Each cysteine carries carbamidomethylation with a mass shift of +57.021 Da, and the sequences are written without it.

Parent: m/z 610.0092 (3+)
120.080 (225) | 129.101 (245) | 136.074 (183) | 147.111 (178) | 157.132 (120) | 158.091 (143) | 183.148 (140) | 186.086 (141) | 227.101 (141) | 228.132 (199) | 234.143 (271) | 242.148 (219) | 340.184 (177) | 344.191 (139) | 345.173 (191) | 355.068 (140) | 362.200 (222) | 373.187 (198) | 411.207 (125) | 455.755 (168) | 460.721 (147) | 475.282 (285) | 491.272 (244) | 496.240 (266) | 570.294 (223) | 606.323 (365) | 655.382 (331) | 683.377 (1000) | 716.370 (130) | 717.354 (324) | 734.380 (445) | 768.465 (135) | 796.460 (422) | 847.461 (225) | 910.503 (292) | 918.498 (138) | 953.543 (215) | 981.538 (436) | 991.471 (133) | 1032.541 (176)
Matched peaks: 147.111 is y1, 234.143 is y2, 362.200 is y3, 475.282 is y4, 606.323 is y5, 734.380 is y6, 847.461 is y7, 918.498 is y8, 1032.541 is y9, 570.294 is b5, 683.377 is b6, 796.460 is b7, 910.503 is b8, 455.755 is b8^2, 981.538 is b9, 491.272 is b9^2, 129.101 is y1-18, 344.191 is y3-18, 345.173 is y3-17, 716.370 is y6-18, 717.354 is y6-17, 655.382 is a6, 768.465 is a7, 953.543 is a9, 158.091 is int(NA-28), 186.086 is int(NA), 228.132 is int(IN), 242.148 is int(LQ), 373.187 is int(LQM)
Potential peptides:
1. NTRPTIINALQMLQSK [99%]
Modifications: none
Precursor mass error: +1.2 ppm
Share of listed intensity explained: 81%
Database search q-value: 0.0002
Residues whose order the peaks leave open: N1-T5

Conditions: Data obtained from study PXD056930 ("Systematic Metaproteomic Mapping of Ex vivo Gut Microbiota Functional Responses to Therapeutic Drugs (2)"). Sample conditions: organism: human gut metagenome; material: feces (ex vivo cultured gut microbiota). Digestion protease: trypsin. Spectra were acquired by HCD fragmentation; the instrument was Orbitrap Exploris 480.